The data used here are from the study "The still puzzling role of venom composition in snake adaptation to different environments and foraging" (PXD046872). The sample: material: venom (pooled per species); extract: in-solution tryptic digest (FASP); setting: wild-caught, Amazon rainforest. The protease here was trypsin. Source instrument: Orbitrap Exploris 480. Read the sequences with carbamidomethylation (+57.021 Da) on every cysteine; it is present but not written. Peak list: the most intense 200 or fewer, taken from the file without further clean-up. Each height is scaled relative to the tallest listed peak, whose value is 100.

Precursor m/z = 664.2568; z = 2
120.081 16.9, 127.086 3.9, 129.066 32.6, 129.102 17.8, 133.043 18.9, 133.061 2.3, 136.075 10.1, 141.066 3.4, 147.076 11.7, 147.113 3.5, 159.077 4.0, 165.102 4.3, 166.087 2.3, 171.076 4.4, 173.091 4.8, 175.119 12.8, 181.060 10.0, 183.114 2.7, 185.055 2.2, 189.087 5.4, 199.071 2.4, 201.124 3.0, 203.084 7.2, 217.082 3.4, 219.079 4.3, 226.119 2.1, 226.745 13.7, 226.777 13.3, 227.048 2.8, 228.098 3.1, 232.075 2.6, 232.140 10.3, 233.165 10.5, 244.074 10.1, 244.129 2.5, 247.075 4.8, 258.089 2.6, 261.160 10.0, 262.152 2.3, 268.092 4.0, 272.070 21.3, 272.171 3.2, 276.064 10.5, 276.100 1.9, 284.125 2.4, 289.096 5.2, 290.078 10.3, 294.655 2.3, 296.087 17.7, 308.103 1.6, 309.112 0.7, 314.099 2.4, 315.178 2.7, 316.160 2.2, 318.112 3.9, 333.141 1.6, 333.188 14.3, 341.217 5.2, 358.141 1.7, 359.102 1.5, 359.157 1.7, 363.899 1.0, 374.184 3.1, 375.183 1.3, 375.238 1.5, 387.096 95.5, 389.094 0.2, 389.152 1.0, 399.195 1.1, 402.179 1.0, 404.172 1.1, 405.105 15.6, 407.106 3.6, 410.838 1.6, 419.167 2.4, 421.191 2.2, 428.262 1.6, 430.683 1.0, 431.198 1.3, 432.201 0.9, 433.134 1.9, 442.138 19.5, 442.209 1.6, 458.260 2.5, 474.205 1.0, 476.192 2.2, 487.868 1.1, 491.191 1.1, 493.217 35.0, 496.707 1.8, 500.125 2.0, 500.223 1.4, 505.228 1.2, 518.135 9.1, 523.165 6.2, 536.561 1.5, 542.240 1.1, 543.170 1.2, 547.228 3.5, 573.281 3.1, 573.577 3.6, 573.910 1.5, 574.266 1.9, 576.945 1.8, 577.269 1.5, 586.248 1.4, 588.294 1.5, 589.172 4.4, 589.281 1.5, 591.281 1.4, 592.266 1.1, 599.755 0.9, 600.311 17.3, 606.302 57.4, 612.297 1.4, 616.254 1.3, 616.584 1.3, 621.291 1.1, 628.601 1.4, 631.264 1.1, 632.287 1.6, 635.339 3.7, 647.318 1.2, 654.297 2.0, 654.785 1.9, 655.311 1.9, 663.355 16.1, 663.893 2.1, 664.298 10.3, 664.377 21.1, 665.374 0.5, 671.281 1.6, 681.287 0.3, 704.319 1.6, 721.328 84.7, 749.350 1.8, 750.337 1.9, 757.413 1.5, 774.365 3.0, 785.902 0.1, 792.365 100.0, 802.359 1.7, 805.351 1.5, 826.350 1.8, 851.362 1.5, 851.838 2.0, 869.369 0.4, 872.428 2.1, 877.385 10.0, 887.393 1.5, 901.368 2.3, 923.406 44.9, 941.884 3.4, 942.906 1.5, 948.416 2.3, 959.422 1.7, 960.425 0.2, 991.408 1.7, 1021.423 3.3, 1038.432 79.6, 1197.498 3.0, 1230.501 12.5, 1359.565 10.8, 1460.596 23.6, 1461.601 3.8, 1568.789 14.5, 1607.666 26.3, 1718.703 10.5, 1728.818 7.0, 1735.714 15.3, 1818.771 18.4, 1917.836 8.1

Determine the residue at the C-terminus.
Arginine [R].

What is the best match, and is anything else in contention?
ECDMADLCTGR, probability 99%

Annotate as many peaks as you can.
- immonium C(cam), 133.043
- internal TG-H2O, 141.066
- internal TG, 159.077
- y1+, 175.119
- internal MA, 203.084
- internal DM-CO, 219.079
- y2+, 232.140
- internal DM, 247.075
- b2-H2O+, 272.070
- internal CD, 276.064
- b2+, 290.078
- y3-H2O+, 315.178
- y3-NH3+, 316.160
- internal DMA, 318.112
- y3+, 333.188
- b3-H2O+, 387.096
- b3+, 405.105
- internal CDM, 407.106
- internal MADL, 431.198
- y4-NH3+, 476.192
- y4+, 493.217
- b4-H2O+, 518.135
- y5-H2O+, 588.294
- b5-H2O+, 589.172
- y5+, 606.302
- y6+, 721.328
- y7+, 792.365
- y8+, 923.406
- y9+, 1038.432

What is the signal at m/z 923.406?
mz=923.406; ion=y8+; description=the last 8 residues (MADLCTGR), charge 1+

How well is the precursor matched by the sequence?
The mass error is -0.9 ppm, as the calculated m/z is 664.2574.

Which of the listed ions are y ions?
y1, y2, y3, y4, y5, y6, y7, y8 and y9.

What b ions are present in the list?
b2 and b3.